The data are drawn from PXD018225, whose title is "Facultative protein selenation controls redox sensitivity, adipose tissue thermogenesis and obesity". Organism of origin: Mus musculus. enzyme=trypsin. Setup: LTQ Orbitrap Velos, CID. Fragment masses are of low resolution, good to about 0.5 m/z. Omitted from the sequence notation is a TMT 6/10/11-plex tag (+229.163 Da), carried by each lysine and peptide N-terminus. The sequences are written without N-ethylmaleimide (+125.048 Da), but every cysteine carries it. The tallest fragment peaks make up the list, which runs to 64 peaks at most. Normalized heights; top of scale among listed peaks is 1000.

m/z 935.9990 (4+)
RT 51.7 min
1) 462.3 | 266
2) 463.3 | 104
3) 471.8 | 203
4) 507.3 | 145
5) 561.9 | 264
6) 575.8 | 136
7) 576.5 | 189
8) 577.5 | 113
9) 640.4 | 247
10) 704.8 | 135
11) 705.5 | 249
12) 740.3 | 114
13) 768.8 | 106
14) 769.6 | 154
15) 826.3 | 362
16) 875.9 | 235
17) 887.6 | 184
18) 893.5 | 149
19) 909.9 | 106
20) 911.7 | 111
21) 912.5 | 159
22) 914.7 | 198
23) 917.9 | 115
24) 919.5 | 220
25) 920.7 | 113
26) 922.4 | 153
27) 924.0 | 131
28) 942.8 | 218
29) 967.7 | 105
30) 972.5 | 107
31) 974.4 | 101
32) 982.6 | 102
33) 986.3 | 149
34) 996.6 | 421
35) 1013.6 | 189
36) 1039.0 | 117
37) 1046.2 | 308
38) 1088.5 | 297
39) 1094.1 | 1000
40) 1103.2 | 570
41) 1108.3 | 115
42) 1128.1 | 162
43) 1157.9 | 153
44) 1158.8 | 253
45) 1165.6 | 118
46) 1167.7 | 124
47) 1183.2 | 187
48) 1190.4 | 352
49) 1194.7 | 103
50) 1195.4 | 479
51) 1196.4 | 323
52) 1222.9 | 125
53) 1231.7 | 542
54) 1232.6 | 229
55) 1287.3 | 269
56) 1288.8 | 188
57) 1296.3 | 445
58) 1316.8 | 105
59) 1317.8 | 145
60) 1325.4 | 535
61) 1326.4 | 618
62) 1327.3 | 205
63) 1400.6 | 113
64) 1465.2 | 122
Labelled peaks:
462.3 → y4
740.3 → y6
1325.4 → y9
996.6 → y15++
1046.2 → y16++
1103.2 → y17++
1231.7 → y19++
1296.3 → y20++
1400.6 → y22++
1465.2 → y23++
942.8 → b4
471.8 → b4++
1013.6 → b5
507.3 → b5++
575.8 → b6++
640.4 → b7++
826.3 → b10++
875.9 → b11++
967.7 → b13-H2O++
1094.1 → b22+++ or y17-H2O++
463.3 → y4 isotope
Peptide candidates: {"KLLEAHEEQNVDSYTEAVKEYDSISR": 0.99}
Theoretical neutral mass: 3739.9513 Da
Error: +4.2 ppm
Intensity explained: 44%
Cleavages seen: 11 of 25
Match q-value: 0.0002
Protein's organism: Mus musculus
Observed mass: 3739.967 Da
Order not shown by the fragments: K1-L3, E8-Q9, D12-A17, V18-E20, Y21-D22, S23-R26